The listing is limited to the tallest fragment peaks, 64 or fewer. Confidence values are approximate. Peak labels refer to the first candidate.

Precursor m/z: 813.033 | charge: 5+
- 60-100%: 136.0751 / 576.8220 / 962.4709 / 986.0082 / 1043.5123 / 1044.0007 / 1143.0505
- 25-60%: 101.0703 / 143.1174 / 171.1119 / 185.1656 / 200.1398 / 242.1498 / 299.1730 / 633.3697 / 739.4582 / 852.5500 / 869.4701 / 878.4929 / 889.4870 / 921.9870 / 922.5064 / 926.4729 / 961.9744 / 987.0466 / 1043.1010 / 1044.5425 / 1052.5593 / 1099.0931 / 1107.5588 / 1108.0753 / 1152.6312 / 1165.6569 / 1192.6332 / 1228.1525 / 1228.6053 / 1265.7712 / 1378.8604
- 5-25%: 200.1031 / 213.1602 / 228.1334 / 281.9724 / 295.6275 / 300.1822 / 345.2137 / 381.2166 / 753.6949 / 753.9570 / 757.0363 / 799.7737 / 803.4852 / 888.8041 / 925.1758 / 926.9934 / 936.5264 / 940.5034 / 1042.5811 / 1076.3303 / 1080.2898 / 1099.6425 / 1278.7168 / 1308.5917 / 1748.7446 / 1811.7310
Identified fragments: 345.2137 y3, 926.4729 y15(2+), 961.9744 y16(2+), 1043.5123 y17(2+), 1143.0505 y19(2+), 213.1602 b2, 739.4582 b6, 1152.6312 b10, 576.8220 b10(2+), 633.3697 b11(2+), 803.4852 b14(2+), 185.1656 a2, 242.1498 int AVA, 299.1730 int IGQ, 101.0703 immonium Q, 136.0751 immonium Y, 962.4709 y16(2+) 13C
Likeliest peptide: VIQRLEIGQDLIQVAVAQYADTVRPEFYFNTHPTK isolated at M+1 - 0.85; anything else - 0.15
Mods: none
Calculated monoisotopic mass: 4059.1218 Da
Share of listed intensity explained: 37%
Protein's organism: Homo sapiens
Order not fixed by the main ion series: V1-I2, Q3-E6, I7-D10, I12-V14, A15-V16, A17-Q18, D21-H32, P33-K35

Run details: Taxon: Homo sapiens. Proteins were cut into peptides with trypsin. Fragmentation was done with HCD.